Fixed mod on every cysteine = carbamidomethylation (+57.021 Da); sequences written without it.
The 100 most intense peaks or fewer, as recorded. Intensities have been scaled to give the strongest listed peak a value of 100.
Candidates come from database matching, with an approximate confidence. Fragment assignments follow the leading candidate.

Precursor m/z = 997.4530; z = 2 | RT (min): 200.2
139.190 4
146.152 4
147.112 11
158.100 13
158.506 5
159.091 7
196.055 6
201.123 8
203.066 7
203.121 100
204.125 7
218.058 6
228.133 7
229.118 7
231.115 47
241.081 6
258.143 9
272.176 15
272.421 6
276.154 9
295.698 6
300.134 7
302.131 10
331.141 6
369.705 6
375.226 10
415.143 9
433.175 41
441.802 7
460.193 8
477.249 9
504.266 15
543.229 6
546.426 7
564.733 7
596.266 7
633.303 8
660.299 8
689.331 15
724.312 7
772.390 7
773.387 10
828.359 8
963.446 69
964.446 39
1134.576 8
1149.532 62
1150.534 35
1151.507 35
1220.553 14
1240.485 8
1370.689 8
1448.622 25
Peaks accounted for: 147.112 = y1, 276.154 = y2, 375.226 = y3, 504.266 = y4, 633.303 = y5, 963.446 = y8, 1149.532 = y9, 1220.553 = y10, 1448.622 = y12, 231.115 = b2, 433.175 = b4, 660.299 = b6, 258.143 = y2-18, 300.134 = b3-18, 828.359 = b8-17, 203.121 = a2, 201.123 = internal DI-28, 203.066 = internal SD, 218.058 = internal GC, 228.133 = internal IN, 229.118 = internal DI, 302.131 = internal VSD, 331.141 = internal GCL, 159.091 = immonium W, 204.125 = a2 isotope, 964.446 = y8 isotope, 1150.534 = y9 isotope
Candidate peptides:
1. MVSDINNAWGCLEQ[+0.9840]VEK, probability 99%
Elemental formula: C84H132N22O30S2
Calculated mass: 1992.8921 Da
Backbone bonds with an ion: 12 of 16
Protein match: Alpha-actinin-1 (ACTN1, P12814)
Protein positions: 360-376
Organism: Homo sapiens
Order taken from the database: M1-V2, S3-D4, G10-L12

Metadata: The biological material was derived from Homo sapiens. Sample details: material: ectopic endometriotic stromal cells; method: SILAC spike-in standard, Q Exactive LC-MS/MS. The enzyme used for digestion was trypsin. Fragmentation = HCD.